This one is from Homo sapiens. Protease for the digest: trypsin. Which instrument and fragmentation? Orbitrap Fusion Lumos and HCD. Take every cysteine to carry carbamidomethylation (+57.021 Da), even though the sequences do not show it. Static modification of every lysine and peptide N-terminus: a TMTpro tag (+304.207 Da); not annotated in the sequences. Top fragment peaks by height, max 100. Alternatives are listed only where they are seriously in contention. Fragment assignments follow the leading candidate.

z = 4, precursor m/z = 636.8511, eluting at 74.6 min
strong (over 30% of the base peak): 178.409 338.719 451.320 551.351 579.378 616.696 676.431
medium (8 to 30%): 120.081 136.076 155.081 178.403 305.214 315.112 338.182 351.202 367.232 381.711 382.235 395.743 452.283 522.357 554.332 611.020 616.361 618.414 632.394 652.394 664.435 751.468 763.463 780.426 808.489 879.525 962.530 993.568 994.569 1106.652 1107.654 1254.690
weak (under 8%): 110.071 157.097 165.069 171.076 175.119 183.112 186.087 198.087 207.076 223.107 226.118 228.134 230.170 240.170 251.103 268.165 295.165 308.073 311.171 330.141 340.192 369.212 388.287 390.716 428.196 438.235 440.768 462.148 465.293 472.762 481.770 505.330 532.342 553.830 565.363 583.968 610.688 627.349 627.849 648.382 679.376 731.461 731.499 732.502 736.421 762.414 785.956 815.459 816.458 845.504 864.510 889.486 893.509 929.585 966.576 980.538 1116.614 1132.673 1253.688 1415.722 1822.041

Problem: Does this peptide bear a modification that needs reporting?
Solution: Yes. What should be reported: oxidation on M9.

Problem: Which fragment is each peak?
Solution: 120.08 -> F immonium | 155.08 -> internal-PG | 186.09 -> internal-AN | 226.12 -> internal-PGA | 228.13 -> internal-NI | 268.17 -> internal-PGL | 305.21 -> tag ion | 308.07 -> internal-M(+15.99)C | 315.11 -> internal-CPG | 330.14 -> internal-SGAN | 338.72 -> y4²⁺ | 369.21 -> internal-PGLT | 382.24 -> y5²⁺ | 428.20 -> internal-CPGL | 451.32 -> y1 | 452.28 -> b1 | 462.15 -> internal-M(+15.99)CPG | 505.33 -> y2-NH3 | 522.36 -> y2 | 551.35 -> b2 | 579.38 -> y3 | 664.44 -> b3 | 676.43 -> y4 | 751.47 -> b4 | 763.46 -> y5 | 808.49 -> b5 | 864.51 -> y6 | 879.53 -> b6 | 993.57 -> b7 | 994.57 -> b7 13C | 1106.65 -> b8 | 1107.65 -> b8 13C | 1253.69 -> b9

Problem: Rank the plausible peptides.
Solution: FVLSGANIM(+15.99)CPGLTSPGAK - 99%
Likely interfering peptide: SLIINTFYSNK/3 at m/z 636.71, with 565.36 -> y2 | 618.41 -> b3 | 652.39 -> y3 | 731.50 -> b4 | 815.46 -> y4 | 962.53 -> y5